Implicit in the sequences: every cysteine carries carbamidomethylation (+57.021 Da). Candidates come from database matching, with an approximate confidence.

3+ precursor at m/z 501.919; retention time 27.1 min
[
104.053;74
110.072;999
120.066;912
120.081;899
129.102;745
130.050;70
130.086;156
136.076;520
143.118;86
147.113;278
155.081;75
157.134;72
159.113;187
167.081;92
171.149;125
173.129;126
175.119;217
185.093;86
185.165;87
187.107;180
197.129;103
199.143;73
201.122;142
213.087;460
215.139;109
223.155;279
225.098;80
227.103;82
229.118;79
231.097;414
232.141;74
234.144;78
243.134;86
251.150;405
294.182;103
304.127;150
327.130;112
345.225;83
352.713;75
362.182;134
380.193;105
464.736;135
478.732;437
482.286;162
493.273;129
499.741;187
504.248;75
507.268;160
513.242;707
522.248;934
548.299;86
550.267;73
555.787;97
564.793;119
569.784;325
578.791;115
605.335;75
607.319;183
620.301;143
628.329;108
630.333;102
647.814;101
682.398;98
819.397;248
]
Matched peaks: [(120.066, "y1"), (548.299, "y5"), (251.150, "b2"), (380.193, "b3"), (493.273, "b4"), (607.319, "b5"), (819.397, "b7"), (478.732, "b8^2"), (522.248, "b9^2"), (578.791, "b10^2"), (628.329, "b11^2"), (231.097, "y2-H2O"), (362.182, "b3-H2O"), (513.242, "b9-H2O^2"), (569.784, "b10-H2O^2"), (223.155, "a2"), (173.129, "internal-SI-CO"), (185.093, "internal-PD-CO"), (201.122, "internal-SI"), (213.087, "internal-PD"), (215.139, "internal-LE-CO"), (225.098, "internal-HS"), (229.118, "internal-VE"), (243.134, "internal-LE"), (327.130, "internal-NPD"), (110.072, "H immonium")]
Best match: HLELNPDHSIVET
Certainty: 99%
Not ruled out: none
Modified residues: none; Chemical formula: C65H102N18O23; Intensity explained: 56%; Cleavages seen: 10 of 12; Observed mass: 1502.735 Da; Residues the ladder does not order: H1-L2, P6-D7

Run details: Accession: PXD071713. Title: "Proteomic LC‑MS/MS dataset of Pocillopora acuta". This sample is of Pocillopora acuta origin. Recorded for this sample: material: whole larvae (pool of 10); time: stage 4 settler. Protein cleavage by trypsin. Which instrument and fragmentation? Q Exactive HF and HCD.